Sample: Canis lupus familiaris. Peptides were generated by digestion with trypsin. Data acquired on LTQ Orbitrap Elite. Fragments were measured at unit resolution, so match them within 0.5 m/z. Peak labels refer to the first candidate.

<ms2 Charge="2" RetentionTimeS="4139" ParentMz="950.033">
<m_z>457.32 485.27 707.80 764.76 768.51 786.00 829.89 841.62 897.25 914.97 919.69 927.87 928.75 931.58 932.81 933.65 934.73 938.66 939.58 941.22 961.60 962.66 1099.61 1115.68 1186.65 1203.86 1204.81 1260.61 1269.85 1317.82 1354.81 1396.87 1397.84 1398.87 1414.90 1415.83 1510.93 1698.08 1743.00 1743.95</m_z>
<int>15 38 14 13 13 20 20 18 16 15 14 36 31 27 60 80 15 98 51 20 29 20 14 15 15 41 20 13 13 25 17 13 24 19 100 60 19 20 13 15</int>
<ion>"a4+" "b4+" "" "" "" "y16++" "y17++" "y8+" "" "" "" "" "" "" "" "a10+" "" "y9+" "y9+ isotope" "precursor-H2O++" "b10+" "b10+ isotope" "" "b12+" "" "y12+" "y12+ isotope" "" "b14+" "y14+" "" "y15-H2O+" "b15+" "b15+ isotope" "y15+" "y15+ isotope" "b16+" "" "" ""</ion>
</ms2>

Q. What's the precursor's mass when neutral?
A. 1898.051 Da [(m/z − 1.00728) × 2].

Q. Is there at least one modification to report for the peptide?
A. None.

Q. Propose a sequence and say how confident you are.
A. LQSRPGGPPAPGPGQLTLR
Estimated confidence: very strong

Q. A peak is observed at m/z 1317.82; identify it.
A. m/z 1317.82 is due to y14+, that is, the last 14 residues (GGPPAPGPGQLTLR), charge 1+.